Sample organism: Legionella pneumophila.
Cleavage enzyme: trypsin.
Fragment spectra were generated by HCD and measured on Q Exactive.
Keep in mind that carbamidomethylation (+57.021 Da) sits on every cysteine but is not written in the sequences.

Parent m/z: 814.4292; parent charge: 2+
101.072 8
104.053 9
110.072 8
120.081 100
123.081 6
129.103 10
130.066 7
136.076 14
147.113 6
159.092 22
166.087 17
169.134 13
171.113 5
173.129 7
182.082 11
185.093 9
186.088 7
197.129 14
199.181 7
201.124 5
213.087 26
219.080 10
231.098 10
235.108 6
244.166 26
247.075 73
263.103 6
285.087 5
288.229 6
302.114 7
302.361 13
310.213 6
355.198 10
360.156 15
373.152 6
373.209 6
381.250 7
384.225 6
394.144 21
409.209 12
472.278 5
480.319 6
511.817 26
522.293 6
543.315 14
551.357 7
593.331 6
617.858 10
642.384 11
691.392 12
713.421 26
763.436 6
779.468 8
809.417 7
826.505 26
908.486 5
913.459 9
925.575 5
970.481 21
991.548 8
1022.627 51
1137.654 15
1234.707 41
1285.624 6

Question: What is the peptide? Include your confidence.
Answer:
1) MDFPDPVIAVAVEPK | 99%

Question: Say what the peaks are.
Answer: 104.053: imm. M, 120.081: imm. F, 129.103: y(1)-18, 147.113: y(1), 169.134: int. PV-28, 171.113: int. AV, 185.093: int. PD-28, 197.129: int. PV, 213.087: int. PD, 219.080: a(2), 235.108: int. DF-28, 244.166: y(2), 247.075: b(2), 263.103: int. DF, 310.213: int. PVI, 355.198: y(3)-18, 360.156: int. DFP, 373.209: y(3), 381.250: int. PVIA, 394.144: b(3), 409.209: int. PDPV, 472.278: y(4), 480.319: int. PVIAV, 511.817: y(10)(2+), 522.293: int. PDPVI, 543.315: y(5), 551.357: int. PVIAVA, 593.331: int. PDPVIA, 617.858: y(12)(2+), 642.384: y(6), 691.392: y(13)(2+), 713.421: y(7), 826.505: y(8), 925.575: y(9), 1022.627: y(10), 1137.654: y(11), 1234.707: y(12)

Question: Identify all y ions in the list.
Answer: y1, y2, y3, y4, y5, y6, y7, y8, y9, y10, y11, y12 and y13.

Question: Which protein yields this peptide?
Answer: Elongation factor G (fusA, Q5ZYP6), residues 405 to 419.